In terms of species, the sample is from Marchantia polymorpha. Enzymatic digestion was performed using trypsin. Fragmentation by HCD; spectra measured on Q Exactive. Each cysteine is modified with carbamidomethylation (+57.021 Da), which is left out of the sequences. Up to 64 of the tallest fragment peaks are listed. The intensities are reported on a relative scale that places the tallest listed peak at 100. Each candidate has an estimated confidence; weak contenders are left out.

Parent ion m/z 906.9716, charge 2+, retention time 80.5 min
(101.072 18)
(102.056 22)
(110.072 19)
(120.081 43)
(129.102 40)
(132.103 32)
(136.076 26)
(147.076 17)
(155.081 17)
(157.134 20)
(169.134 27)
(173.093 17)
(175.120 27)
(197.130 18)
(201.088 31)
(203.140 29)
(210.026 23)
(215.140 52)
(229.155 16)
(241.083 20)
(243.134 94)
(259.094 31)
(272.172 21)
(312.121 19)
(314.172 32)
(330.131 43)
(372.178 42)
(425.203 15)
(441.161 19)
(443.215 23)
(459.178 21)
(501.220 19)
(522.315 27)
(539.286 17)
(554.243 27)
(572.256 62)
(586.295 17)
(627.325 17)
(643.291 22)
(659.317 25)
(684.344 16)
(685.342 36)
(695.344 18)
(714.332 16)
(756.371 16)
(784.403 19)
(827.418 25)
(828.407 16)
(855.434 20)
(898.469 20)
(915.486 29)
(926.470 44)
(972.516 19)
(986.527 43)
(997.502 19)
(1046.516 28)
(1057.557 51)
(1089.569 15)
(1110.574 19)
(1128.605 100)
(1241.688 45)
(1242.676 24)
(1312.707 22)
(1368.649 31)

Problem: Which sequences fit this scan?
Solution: LEEEAIAAANRAELEAL (0.99)

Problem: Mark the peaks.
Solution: 1128.605: y11 | 243.134: b2 | 572.256: b5 | 215.140: a2 | 1057.557: y10 | 1241.688: y12 | 330.131: int EEA | 986.527: y9 | 372.178: b3 | 685.342: b6 | 132.103: y1 | 314.172: y3-H2O | 201.088: int EA | 259.094: int EE | 915.486: y8 | 203.140: y2 | 554.243: b5-H2O | 827.418: b8 | 443.215: int EEAI | 102.056: E immonium | 1312.707: y13 | 898.469: b9 | 241.083: int EE-H2O | 1110.574: y11-H2O | 501.220: b4 | 312.121: int EEA-H2O | 173.093: int EA-CO | 627.325: y6-H2O | 756.371: b7